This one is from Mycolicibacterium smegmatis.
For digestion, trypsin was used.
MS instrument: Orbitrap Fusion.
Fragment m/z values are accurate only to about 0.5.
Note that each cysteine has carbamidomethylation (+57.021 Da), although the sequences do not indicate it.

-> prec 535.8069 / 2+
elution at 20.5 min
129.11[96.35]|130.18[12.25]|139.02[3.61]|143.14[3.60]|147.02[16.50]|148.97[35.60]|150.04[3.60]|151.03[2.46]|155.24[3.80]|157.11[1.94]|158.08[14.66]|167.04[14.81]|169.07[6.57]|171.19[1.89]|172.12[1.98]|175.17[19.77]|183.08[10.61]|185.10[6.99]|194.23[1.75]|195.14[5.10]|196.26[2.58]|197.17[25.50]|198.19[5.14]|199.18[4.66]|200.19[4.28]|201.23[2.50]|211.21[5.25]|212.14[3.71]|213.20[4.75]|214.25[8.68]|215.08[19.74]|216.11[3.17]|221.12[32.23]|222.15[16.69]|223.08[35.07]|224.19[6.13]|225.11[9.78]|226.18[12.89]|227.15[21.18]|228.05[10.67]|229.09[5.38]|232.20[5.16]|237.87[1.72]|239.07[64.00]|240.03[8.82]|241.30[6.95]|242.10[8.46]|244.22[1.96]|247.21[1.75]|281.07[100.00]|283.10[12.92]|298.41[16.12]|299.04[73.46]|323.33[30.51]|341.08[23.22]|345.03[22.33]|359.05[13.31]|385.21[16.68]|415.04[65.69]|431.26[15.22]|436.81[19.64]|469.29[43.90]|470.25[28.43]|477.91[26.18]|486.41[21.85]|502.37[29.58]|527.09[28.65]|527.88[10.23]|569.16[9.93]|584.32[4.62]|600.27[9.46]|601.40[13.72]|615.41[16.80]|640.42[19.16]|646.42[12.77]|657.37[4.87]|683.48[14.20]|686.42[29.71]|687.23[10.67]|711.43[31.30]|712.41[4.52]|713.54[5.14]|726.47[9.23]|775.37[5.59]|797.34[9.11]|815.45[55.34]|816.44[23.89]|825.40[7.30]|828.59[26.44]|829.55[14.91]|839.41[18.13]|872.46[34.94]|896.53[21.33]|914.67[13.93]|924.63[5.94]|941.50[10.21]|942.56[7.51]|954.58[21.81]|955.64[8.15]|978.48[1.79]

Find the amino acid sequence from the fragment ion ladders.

In neutral form, the 2+ precursor at m/z 535.8069 has a mass of 1069.599 Da.

Beginning at water plus a proton (19.018), read the y ions from the C-terminus:
y1 175.17: +156.15 = R
y2 232.20: +57.03 = G
y4 431.26: +199.06 = a gap that fits A + K/Q (order open)
y5 502.37: +71.11 = A
y6 615.41: +113.04 = L/I
y7 686.42: +71.01 = A
y8 815.45: +129.03 = E
Last y ion to whole peptide (MH+): 255.16 = a gap that fits R + V (order open)

The b-ion series, read from the N-terminus, with a start of 1.007 (one proton):
b(n) 385.21: +384.20 = unidentified residues
b(n) 569.16: +183.95 = a gap that fits A + L/I, or P + S (order open)
b(n) 640.42: +71.26 = A
b(n) 711.43: +71.01 = A
b(n) 839.41: +127.98 = K/Q
b(n) 896.53: +57.12 = G
The gap from the last b ion to the whole peptide (MH+, less water) is 156.07, which corresponds to R

These steps get as far as [255.16 Da]EALAA(K/Q)GR, leaving the gaps open. L = Leu or Ile.

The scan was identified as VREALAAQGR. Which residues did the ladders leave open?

255.16 Da is VR, whose residues add up to 255.170.
Calculated mass 1069.599 Da; observed 1069.599 Da.

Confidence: 99%
Identified fragments: b2-NH3 239.07; y8 815.45; b7 711.43; y7 686.42; y5 502.37; prec-H2O++ 527.09; y8 isotope 816.44; y9++ 486.41; b9 896.53; y1 175.17; y2-NH3 215.08; b6 640.42; b8 839.41; y6 615.41; b3 385.21; y4 431.26; y1-NH3 158.08; y7 isotope 687.23; b5 569.16; y2 232.20; b7 isotope 712.41; y1-H2O 157.11